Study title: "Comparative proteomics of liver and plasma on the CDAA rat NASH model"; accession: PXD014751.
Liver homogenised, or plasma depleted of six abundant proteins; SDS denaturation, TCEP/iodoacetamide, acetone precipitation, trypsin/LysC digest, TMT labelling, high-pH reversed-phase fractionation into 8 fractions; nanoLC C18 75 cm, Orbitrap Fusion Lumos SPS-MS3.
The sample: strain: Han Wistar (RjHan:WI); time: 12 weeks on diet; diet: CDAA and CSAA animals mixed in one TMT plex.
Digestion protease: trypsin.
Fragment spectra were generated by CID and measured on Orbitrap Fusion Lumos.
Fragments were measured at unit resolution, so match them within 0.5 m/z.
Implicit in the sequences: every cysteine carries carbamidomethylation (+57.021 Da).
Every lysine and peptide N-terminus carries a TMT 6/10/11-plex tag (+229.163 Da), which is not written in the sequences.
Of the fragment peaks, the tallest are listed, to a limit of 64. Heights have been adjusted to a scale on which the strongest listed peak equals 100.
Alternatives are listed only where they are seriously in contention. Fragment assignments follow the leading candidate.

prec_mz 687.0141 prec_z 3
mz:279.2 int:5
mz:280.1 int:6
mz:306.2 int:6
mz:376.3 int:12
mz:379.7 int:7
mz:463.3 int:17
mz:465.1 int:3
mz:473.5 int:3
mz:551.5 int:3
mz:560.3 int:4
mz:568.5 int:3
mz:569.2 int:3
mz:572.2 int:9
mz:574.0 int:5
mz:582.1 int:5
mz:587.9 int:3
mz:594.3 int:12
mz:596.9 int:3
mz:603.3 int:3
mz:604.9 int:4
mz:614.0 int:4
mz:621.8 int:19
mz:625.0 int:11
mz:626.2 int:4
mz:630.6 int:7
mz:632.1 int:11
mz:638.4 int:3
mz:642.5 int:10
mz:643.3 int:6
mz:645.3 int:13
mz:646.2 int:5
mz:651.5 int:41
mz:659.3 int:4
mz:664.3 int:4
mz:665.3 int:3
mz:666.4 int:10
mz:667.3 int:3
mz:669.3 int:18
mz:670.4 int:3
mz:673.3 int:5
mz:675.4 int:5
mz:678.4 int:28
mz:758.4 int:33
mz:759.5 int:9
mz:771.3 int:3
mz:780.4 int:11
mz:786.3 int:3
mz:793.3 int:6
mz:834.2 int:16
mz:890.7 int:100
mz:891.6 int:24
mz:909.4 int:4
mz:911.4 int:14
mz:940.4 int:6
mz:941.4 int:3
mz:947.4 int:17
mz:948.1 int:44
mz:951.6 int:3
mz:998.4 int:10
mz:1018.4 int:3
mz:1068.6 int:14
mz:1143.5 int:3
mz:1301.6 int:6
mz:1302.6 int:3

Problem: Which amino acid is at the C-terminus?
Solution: Phenylalanine (F)

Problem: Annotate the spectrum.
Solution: 280.1 is y2+ | 664.3 is y5+ | 793.3 is y6+ | 940.4 is y7+ | 1301.6 is y10+ | 651.5 is y10++ | 645.3 is b4+ | 758.4 is b5+ | 1018.4 is b7+ | 560.3 is b8++ | 834.2 is b12++ | 890.7 is b13++ | 947.4 is b14++ | 376.3 is y3-NH3+ | 642.5 is y10-H2O++ | 625.0 is b9-H2O++ | 759.5 is b5+ iso1 | 941.4 is y7+ iso1 | 1302.6 is y10+ iso1

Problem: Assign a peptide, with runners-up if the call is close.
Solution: TGQEIPYTFEDRINF
Assignment confidence: high

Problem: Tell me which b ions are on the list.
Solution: b4, b5, b7, b8, b12, b13 and b14.